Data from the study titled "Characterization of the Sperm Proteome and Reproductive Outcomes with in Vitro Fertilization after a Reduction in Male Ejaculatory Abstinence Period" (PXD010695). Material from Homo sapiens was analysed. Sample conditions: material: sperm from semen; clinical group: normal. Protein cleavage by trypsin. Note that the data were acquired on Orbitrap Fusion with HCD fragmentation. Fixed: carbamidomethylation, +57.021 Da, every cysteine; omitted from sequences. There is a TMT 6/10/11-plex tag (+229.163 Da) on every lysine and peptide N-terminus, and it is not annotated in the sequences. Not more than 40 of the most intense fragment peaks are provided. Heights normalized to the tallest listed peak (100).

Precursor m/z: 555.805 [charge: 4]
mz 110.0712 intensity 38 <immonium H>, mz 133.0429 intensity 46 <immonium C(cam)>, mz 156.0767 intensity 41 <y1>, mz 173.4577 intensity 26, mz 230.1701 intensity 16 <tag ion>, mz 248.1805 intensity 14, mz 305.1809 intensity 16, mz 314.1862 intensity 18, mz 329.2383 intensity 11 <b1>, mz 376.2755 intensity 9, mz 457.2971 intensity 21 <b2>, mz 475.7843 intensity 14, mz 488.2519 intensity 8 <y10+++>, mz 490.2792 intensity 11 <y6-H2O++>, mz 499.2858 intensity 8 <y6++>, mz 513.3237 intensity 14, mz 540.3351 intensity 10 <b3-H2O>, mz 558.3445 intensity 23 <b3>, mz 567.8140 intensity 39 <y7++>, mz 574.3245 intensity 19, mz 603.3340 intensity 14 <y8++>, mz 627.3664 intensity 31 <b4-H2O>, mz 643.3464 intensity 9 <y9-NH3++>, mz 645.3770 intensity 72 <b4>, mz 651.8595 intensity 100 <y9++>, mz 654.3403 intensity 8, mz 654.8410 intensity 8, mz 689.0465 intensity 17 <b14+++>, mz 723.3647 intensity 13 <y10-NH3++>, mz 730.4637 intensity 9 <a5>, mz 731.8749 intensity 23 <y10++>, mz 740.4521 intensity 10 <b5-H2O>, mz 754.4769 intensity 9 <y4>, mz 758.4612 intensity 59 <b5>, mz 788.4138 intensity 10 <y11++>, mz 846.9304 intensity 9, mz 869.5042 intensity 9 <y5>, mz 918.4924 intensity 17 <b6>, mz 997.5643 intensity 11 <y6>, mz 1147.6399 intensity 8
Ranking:
#1 VQTSLCPAHQDKLQH (prob. 0.99)
Modifications: only the fixed ones
Intensity explained: 81%
Bonds covered: 12 of 14
Protein's organism: Homo sapiens
Measured neutral mass: 2219.191 Da
Stretches of unproven order: K12-Q14